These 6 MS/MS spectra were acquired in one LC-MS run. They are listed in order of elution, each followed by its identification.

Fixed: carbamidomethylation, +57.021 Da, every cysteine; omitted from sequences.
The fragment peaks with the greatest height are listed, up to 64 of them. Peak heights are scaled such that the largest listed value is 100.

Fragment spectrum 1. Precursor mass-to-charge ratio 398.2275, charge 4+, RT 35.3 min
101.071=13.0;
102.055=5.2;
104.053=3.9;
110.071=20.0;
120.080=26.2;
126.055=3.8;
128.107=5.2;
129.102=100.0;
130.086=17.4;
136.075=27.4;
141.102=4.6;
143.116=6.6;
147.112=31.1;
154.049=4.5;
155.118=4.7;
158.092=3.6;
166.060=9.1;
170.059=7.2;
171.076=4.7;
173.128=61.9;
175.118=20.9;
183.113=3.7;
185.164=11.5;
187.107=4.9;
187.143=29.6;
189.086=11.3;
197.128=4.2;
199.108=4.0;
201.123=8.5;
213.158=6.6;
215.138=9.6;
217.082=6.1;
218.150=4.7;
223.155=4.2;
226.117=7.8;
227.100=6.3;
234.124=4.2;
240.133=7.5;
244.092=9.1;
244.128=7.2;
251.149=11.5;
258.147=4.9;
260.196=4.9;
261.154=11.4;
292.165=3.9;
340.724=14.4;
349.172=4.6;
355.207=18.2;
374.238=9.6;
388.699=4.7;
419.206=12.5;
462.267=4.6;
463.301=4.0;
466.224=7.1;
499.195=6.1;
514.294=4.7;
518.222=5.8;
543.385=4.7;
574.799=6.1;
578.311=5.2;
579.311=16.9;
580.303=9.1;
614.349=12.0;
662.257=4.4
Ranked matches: {"TVIKDQYKPEIQK": "90%"}
Modified residues: none | Chemical formula: C72H120N18O22 | Precursor error: -1.0 ppm | Neutral mass: 1588.881 Da | Residues whose order the peaks leave open: T1-V2, I3-K4, D5-K8, P9-Q12
What each peak is: Imm-Q at 101.071 | Imm-E at 102.055 | y1-18 at 129.102 | y1-17 at 130.086 | Imm-Y at 136.075 | y1 at 147.112 | a2 at 173.128 | b2-18 at 183.113 | b2 at 201.123 | y2-17 at 258.147 | y9(2+) at 574.799 | y5 at 614.349

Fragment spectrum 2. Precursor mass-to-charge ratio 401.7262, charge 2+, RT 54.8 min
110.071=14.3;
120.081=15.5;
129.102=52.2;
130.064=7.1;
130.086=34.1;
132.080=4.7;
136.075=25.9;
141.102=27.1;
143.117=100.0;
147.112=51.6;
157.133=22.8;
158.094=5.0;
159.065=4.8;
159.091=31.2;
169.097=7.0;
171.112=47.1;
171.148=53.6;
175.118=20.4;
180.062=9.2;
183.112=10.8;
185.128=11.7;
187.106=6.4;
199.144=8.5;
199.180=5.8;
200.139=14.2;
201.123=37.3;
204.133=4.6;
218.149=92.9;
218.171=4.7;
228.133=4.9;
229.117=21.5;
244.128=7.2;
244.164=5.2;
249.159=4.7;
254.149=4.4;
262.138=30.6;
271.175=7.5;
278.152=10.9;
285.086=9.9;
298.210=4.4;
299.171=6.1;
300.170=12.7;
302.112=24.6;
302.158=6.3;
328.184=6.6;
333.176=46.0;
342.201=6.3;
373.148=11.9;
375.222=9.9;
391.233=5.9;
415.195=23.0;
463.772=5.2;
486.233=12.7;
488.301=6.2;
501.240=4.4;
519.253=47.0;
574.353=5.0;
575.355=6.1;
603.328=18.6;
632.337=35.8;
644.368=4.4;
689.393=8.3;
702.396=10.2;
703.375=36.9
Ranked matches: {"VAIWDAK": "99%"}
Modified residues: none | Chemical formula: C38H59N9O10 | Precursor error: -0.8 ppm | Neutral mass: 801.438 Da | Residues whose order the peaks leave open: none
What each peak is: y1-18 at 129.102 | y1-17 at 130.086 | a2 at 143.117 | y1 at 147.112 | int(AI-28) at 157.133 | Imm-W at 159.091 | b2 at 171.112 | int(AI) at 185.128 | y2-18 at 200.139 | y2-17 at 201.123 | y2 at 218.149 | int(IW) at 300.170 | int(WD) at 302.112 | y3 at 333.176 | int(WDA) at 373.148 | int(IWD) at 415.195 | int(AIWD) at 486.233 | y4-18 at 501.240 | y4 at 519.253 | y5 at 632.337 | y6 at 703.375

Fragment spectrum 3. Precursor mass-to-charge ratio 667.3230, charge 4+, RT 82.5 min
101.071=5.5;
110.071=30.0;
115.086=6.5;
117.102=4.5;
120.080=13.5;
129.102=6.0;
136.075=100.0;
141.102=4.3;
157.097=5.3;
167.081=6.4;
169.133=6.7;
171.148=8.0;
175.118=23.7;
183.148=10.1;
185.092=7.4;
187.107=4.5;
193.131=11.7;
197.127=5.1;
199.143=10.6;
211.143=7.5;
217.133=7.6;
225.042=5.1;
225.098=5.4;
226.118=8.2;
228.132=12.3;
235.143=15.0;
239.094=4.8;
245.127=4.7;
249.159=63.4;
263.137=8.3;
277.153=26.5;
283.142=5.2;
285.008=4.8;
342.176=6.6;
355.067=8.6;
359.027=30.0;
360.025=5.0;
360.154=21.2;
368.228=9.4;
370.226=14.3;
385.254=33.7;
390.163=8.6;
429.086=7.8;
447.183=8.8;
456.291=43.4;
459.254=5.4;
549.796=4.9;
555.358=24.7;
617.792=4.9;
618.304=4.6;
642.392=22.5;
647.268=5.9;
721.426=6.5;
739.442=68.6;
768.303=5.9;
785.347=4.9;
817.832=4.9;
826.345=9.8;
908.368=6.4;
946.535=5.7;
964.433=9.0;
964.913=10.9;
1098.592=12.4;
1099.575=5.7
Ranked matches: {"IYVQNVDHCNTHSPFDPSVAPIR": "90%"}
Modified residues: only the fixed ones | Chemical formula: C117H176N34O36S | Precursor error: -2.9 ppm | Neutral mass: 2665.263 Da | Residues whose order the peaks leave open: I1-Y2, V3-S13, P14-D16, P21-I22
What each peak is: Imm-Q at 101.071 | Imm-H at 110.071 | Imm-F at 120.080 | Imm-Y at 136.075 | int(SP-28) at 157.097 | int(SP-18) at 167.081 | y1 at 175.118 | int(PI-28) at 183.148 | int(SP) at 185.092 | int(SV) at 187.107 | y3(2+) at 193.131 | int(PI) at 211.143 | int(PF-28) at 217.133 | int(HS) at 225.098 | int(VQ) at 228.132 | int(YV-28) at 235.143 | int(PF) at 245.127 | a2 at 249.159 | int(YV) at 263.137 | b2 at 277.153 | int(VQN) at 342.176 | int(PFD) at 360.154 | y3-17 at 368.228 | y7(2+) at 370.226 | y3 at 385.254 | int(SPFD) at 447.183 | y4 at 456.291 | y10(2+) at 549.796 | y5 at 555.358 | y6 at 642.392 | y7-18 at 721.426 | y7 at 739.442 | y10 at 1098.592

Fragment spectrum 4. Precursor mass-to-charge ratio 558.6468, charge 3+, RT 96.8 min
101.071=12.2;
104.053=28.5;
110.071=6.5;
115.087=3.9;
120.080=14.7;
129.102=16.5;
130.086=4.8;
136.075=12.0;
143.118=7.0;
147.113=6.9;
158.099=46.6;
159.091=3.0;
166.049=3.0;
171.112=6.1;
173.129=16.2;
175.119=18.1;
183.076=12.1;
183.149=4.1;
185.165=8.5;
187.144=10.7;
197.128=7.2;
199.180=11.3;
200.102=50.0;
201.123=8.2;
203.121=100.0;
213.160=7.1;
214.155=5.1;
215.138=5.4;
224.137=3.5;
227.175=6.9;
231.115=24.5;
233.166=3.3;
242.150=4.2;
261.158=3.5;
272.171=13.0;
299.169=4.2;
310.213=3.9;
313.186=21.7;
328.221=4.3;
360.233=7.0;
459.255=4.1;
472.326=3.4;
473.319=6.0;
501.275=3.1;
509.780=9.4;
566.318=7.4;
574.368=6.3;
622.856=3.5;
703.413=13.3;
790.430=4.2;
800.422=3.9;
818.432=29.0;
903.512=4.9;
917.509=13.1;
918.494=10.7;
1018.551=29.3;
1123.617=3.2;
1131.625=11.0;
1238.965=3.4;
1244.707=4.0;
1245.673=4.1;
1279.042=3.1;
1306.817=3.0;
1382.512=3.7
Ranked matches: {"MVAQLLTVDETLGKR": "99%"}
Modified residues: none | Chemical formula: C72H128N20O23S | Precursor error: +0.2 ppm | Neutral mass: 1672.919 Da | Residues whose order the peaks leave open: M1-V2, A3-Q4, G13-K14
What each peak is: Imm-Q at 101.071 | Imm-M at 104.053 | int(VA-28) at 143.118 | int(VA) at 171.112 | int(TV-28) at 173.129 | y1 at 175.119 | int(LT-28) at 187.144 | int(LT-18) at 197.128 | int(LL-28) at 199.180 | int(AQ) at 200.102 | int(TV) at 201.123 | a2 at 203.121 | int(QL-28) at 214.155 | int(LT) at 215.138 | int(LL) at 227.175 | b2 at 231.115 | int(QL) at 242.150 | int(VAQ) at 299.169 | int(LLT-18) at 310.213 | int(AQL) at 313.186 | int(LLT) at 328.221 | y3 at 360.233 | y8(2+) at 459.255 | y4 at 473.319 | y9(2+) at 509.780 | y10(2+) at 566.318 | y5 at 574.368 | y11(2+) at 622.856 | y6 at 703.413 | y7-18 at 800.422 | y7 at 818.432 | y8 at 917.509 | y9 at 1018.551 | y10 at 1131.625 | y11 at 1244.707

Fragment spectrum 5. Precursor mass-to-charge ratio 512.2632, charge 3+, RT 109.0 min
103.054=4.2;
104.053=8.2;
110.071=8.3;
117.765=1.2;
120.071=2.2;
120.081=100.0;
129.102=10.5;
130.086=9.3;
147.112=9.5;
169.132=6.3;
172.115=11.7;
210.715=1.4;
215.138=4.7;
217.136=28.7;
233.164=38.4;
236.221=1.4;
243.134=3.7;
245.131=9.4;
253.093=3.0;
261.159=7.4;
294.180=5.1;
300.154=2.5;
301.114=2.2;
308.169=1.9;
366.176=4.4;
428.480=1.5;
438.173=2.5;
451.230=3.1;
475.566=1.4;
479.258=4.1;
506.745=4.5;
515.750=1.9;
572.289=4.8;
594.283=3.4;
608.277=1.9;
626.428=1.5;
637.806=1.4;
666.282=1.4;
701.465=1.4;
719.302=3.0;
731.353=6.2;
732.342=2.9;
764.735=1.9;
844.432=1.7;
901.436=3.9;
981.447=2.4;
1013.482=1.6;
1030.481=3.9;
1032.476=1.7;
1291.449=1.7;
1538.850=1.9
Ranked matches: {"FLMLEGLHDNAFK": "99%"}
Modified residues: none | Chemical formula: C71H107N17O19S | Precursor error: +1.8 ppm | Neutral mass: 1533.768 Da | Residues whose order the peaks leave open: F1-L2, N10-A11
What each peak is: Imm-M at 104.053 | Imm-H at 110.071 | Imm-F at 120.081 | y1-18 at 129.102 | y1-17 at 130.086 | y1 at 147.112 | int(LE-28) at 215.138 | int(LM-28) at 217.136 | a2 at 233.164 | int(LE) at 243.134 | int(LM) at 245.131 | int(HD) at 253.093 | b2 at 261.159 | y2 at 294.180 | int(LEG) at 300.154 | int(DNA) at 301.114 | int(GLH) at 308.169 | y6(2+) at 366.176 | int(HDNA) at 438.173 | y8(2+) at 451.230 | y4 at 479.258 | y9-18(2+) at 506.745 | y9(2+) at 515.750 | y10(2+) at 572.289 | y5 at 594.283 | y11(2+) at 637.806 | y6 at 731.353 | y7 at 844.432 | y8 at 901.436 | y9-17 at 1013.482 | y9 at 1030.481

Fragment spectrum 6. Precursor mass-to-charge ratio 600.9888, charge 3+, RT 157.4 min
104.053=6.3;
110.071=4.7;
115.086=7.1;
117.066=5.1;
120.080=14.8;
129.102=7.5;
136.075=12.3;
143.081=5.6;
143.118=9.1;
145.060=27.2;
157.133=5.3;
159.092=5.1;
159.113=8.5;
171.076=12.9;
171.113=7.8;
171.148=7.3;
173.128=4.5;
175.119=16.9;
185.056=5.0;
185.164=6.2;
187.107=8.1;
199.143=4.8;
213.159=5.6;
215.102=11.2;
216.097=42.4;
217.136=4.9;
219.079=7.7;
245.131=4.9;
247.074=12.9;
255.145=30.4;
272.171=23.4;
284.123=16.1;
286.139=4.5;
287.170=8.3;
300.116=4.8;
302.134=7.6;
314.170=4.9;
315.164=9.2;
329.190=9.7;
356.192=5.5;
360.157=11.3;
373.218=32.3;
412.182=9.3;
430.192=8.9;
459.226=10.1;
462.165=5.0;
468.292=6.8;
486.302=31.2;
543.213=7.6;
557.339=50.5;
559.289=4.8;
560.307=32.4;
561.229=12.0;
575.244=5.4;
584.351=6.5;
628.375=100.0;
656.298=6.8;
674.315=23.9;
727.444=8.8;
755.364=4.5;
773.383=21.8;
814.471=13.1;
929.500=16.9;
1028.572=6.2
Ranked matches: {"SGAVDMIVVDSVAALTPR": "99%"}
Modified residues: none | Chemical formula: C77H133N21O26S | Precursor error: -0.3 ppm | Neutral mass: 1799.945 Da | Residues whose order the peaks leave open: S1-G2
What each peak is: Imm-M at 104.053 | int(AA-28) at 115.086 | a2 at 117.066 | int(AA) at 143.081 | int(AV-28) at 143.118 | b2 at 145.060 | int(SV-28) at 159.113 | int(AV) at 171.113 | int(VV-28) at 171.148 | y1 at 175.119 | int(IV-28) at 185.164 | int(SV) at 187.107 | int(VV) at 199.143 | int(IV) at 213.159 | int(VD) at 215.102 | b3 at 216.097 | int(MI-28) at 217.136 | int(DM-28) at 219.079 | int(MI) at 245.131 | int(DM) at 247.074 | y2-17 at 255.145 | y2 at 272.171 | int(VDS-18) at 284.123 | int(AVD) at 286.139 | a4 at 287.170 | int(VDS) at 302.134 | int(VVD) at 314.170 | b4 at 315.164 | y3-17 at 356.192 | int(DMI) at 360.157 | y3 at 373.218 | b5-18 at 412.182 | b5 at 430.192 | int(VDMI) at 459.226 | y4-18 at 468.292 | y4 at 486.302 | y5 at 557.339 | b6 at 561.229 | y6 at 628.375 | b7 at 674.315 | y7 at 727.444 | b8 at 773.383 | y8 at 814.471 | y9 at 929.500 | y10 at 1028.572

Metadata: The protease used was trypsin. Recorded with HCD fragmentation (instrument: Q Exactive).